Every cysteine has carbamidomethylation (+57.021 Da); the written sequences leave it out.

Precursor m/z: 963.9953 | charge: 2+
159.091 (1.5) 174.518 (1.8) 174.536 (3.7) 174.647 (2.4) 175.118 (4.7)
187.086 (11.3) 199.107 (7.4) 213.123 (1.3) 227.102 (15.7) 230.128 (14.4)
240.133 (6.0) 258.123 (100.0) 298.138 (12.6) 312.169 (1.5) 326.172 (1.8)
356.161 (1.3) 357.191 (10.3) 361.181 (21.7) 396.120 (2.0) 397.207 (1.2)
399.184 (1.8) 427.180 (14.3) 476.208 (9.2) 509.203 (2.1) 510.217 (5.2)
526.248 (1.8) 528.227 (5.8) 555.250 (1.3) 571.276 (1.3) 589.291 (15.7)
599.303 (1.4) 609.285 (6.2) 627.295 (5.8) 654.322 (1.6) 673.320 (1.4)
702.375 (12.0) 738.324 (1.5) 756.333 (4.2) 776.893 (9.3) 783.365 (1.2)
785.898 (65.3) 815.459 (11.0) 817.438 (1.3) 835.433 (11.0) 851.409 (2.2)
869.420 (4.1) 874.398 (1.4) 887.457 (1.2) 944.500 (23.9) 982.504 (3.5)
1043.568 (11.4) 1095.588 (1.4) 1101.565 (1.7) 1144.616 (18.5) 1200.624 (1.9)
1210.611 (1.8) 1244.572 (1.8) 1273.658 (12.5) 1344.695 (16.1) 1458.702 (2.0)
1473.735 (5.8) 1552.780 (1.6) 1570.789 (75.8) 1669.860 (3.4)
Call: AWVPEAETVELILDGER, 99%
Modifications: none
Calculated monoisotopic mass: 1925.9735 Da
Mass error: +1.3 ppm
Bonds covered: 14 of 16
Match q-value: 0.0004
Observed mass: 1925.976 Da
Peaks accounted for: W immonium 159.091, y1 175.118, internal PE-CO 199.107, internal PE 227.102, a2 230.128, b2 258.123, internal PEA 298.138, internal VPE 326.172, b3 357.191, y3 361.181, internal VPEA 397.207, internal PEAE 427.180, y4 476.208, internal PEAET 528.227, y5-H2O 571.276, y5 589.291, internal PEAETV 627.295, b6 654.322, y6 702.375, y14-H2O++ 776.893, b7 783.365, y14++ 785.898, y7 815.459, y15++ 835.433, y8 944.500, y9 1043.568, y10 1144.616, y11 1273.658, y12 1344.695, y13 1473.735, y14-H2O 1552.780, y14 1570.789, y15 1669.860

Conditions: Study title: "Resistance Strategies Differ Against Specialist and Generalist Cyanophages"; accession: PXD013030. Experimental condition: organism: Synechococcus; treatment: cyanophage infection. The peptides come from proteins digested with trypsin. Measured on Q Exactive (HCD).